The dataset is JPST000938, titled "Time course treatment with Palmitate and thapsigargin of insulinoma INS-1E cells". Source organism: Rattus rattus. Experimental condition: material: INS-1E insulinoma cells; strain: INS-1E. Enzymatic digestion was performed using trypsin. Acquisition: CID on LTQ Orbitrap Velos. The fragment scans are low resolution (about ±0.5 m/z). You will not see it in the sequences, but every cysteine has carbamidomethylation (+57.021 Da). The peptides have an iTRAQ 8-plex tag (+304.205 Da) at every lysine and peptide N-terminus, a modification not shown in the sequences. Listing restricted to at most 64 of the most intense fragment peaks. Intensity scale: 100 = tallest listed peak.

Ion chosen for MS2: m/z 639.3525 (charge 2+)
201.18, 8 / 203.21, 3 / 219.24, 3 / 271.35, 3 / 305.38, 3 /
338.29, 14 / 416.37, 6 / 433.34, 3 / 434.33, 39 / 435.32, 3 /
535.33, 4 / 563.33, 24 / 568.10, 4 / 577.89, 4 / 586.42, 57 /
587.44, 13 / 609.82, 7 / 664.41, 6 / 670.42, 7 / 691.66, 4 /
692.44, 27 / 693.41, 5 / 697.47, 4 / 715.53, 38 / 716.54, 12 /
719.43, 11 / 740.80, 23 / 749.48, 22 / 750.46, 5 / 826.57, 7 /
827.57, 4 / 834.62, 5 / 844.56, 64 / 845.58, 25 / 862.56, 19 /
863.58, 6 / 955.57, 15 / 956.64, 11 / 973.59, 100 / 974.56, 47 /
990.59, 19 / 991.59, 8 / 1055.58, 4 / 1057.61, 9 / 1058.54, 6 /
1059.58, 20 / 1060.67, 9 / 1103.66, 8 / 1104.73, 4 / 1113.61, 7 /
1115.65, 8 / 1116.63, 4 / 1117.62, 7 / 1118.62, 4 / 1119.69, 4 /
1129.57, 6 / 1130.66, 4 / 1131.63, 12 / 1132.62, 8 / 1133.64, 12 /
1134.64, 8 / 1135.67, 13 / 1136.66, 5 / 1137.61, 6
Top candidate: EEEGLQLR
Confidence: 50%
Other candidates: EEEGIQLR (prob. 50%)
I/L variants: identical fragment masses.
Precursor neutral mass: 1276.690 Da
Annotation, assuming the first:
  271.35 y2-NH3+
  416.37 y3+
  434.33 b1+
  435.32 b1+ iso1
  535.33 a2+
  563.33 b2+
  586.42 y5+
  587.44 y5+ iso1
  664.41 a3+
  692.44 b3+
  693.41 b3+ iso1
  697.47 y6-H2O+
  715.53 y6+
  716.54 y6+ iso1
  749.48 b4+
  750.46 b4+ iso1
  826.57 y7-H2O+
  834.62 a5+
  844.56 y7+
  845.58 y7+ iso1
  862.56 b5+
  863.58 b5+ iso1
  973.59 b6-NH3+
  974.56 b6-NH3+ iso1
  990.59 b6+
  991.59 b6+ iso1
  1103.66 b7+
  1104.73 b7+ iso1